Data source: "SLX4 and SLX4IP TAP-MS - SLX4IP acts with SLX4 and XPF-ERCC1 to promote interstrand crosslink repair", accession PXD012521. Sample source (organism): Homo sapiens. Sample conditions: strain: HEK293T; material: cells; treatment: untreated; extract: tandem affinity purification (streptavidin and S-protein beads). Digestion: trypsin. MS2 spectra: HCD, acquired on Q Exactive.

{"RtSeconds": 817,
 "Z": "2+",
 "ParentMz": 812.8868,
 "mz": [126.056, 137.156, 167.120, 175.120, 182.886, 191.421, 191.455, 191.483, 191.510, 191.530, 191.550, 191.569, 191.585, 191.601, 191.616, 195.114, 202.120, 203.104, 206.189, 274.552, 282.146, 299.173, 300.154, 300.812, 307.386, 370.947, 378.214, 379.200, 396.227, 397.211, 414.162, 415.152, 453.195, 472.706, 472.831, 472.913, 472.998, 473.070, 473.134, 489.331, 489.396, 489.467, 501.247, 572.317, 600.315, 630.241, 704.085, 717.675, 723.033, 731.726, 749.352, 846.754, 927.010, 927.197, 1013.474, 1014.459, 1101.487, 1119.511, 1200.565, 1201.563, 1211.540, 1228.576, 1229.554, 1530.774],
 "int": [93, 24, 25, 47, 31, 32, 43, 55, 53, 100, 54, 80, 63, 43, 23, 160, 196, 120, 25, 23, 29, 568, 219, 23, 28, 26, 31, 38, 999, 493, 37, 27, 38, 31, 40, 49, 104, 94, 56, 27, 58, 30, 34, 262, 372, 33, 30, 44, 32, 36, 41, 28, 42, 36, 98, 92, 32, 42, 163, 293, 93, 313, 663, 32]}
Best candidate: TRENVPNSDSQPPPS (confidence 0.90)
Mods: none; Monoisotopic mass: 1623.7489 Da; Precursor mass error: +6.3 ppm; Share of listed intensity explained: 32%; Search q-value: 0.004; Taxon: Homo sapiens; Measured neutral mass: 1623.759 Da; Order not fixed by the main ion series: T1-N4, P6-D9, S10-Q11, P14-S15
Fragment ions: 203.104 = y2, 282.146 = y3-H2O, 300.154 = y3, 379.200 = y4-H2O, 397.211 = y4, 414.162 = internal PNSD, 501.247 = b4, 572.317 = a5, 600.315 = b5, 1013.474 = b9, 1200.565 = a11, 1211.540 = b11-NH3, 1228.576 = b11